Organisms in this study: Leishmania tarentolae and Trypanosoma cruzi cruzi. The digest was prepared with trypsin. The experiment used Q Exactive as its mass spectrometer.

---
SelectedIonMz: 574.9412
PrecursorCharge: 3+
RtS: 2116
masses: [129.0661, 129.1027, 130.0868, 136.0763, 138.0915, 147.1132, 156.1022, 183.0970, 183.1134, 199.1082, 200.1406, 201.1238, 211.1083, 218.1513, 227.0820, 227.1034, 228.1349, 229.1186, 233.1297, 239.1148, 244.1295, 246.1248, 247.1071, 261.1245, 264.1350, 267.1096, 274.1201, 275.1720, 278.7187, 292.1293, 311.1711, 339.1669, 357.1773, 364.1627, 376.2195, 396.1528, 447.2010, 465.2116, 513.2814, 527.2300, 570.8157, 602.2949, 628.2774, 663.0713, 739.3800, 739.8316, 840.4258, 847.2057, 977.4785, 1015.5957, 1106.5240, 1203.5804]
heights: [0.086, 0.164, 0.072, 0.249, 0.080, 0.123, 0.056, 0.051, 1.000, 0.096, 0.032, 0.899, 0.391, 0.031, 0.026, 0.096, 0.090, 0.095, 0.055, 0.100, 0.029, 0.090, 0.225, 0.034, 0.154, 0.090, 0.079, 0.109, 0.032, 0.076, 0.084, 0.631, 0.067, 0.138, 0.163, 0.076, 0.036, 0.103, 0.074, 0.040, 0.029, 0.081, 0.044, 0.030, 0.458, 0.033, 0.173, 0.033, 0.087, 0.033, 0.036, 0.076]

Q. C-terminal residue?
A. K, lysine.

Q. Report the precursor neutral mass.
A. Using (m/z − 1.00728) × 3, the mass is 1721.802 Da.

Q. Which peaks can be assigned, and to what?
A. {"y_1 +K": 147.1132, "y_2 +A": 218.1513, "y_3 +G": 275.1720, "y_3^2+": 138.0915, "y_4 +T": 376.2195, "y_5 +H": 513.2814, "y_7 +PE": 739.3800, "y_8 +T": 840.4258, "y_9 +H": 977.4785, "y_10 +E": 1106.5240, "y_11 +P": 1203.5804, "y_11^2+": 602.2949, "b_2 +EV": 229.1186, "b_3 +Q": 357.1773, "y_1-H2O": 129.1027, "y_1-NH3": 130.0868, "y_2-H2O": 200.1406, "b_2-H2O": 211.1083, "b_3-H2O": 339.1669, "a_2": 201.1238, "internal-GA": 129.0661, "internal-TP": 199.1082, "internal-PE": 227.1034, "internal-VQ": 228.1349, "internal-YP-CO": 233.1297, "internal-HT": 239.1148, "internal-YP": 261.1245, "internal-QY-CO": 264.1350, "internal-EH": 267.1096, "internal-QY": 292.1293, "internal-PEH": 364.1627, "internal-PEHT": 465.2116, "internal-YPEH": 527.2300, "immonium Y": 136.0763}

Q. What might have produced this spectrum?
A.
#1 EVQYPEHTPEHTGAK 0.99

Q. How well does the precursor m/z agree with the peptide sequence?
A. Taking 574.9409 as the calculated m/z, the error equals +0.5 ppm.

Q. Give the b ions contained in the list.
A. b2 and b3.

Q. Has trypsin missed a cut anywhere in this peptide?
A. No site was missed.